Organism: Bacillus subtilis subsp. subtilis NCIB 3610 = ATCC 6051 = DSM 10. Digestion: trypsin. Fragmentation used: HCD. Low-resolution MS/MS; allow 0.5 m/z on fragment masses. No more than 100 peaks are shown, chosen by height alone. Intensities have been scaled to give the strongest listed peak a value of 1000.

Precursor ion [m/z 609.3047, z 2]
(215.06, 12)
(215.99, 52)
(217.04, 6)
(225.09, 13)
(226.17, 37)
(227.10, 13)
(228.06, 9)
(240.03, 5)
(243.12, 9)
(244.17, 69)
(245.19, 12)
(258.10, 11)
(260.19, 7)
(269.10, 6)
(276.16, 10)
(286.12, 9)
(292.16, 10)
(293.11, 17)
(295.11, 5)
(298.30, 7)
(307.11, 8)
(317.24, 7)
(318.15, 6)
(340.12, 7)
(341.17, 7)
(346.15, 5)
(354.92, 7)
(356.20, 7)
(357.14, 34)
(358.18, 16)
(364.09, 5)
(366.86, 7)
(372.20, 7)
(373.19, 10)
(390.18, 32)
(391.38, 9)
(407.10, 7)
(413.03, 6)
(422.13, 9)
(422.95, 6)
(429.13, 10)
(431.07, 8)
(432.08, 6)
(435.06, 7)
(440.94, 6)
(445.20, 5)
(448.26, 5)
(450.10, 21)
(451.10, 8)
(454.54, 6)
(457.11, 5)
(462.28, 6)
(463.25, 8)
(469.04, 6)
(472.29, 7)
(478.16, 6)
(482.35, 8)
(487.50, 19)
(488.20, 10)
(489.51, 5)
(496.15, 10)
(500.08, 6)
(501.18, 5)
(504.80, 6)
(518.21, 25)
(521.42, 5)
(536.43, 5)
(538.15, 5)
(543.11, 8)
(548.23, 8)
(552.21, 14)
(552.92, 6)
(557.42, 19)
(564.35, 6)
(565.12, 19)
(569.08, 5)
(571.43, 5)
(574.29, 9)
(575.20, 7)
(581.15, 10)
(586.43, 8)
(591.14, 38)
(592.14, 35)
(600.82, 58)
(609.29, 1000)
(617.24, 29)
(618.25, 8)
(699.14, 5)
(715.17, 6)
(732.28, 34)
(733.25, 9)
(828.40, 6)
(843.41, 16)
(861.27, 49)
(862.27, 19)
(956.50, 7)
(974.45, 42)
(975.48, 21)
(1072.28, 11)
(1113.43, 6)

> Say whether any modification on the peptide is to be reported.
The answer is no.

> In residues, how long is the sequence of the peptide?
The peptide has 10 residues.

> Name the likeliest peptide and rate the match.
NELEDVKNEK [0.99]

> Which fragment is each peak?
276.16: y2 +EK, 390.18: y3 +N, 518.21: y4 +K, 617.24: y5 +V, 732.28: y6 +D, 366.86: y6++, 861.27: y7 +E, 974.45: y8 +L, 244.17: b2 +NE, 357.14: b3 +L, 828.40: b7, 258.10: y2-H2O, 340.12: b3-NH3, 469.04: b4-NH3, 215.99: a2, 391.38: y3 iso1, 618.25: y5 iso1, 733.25: y6 iso1, 862.27: y7 iso1, 975.48: y8 iso1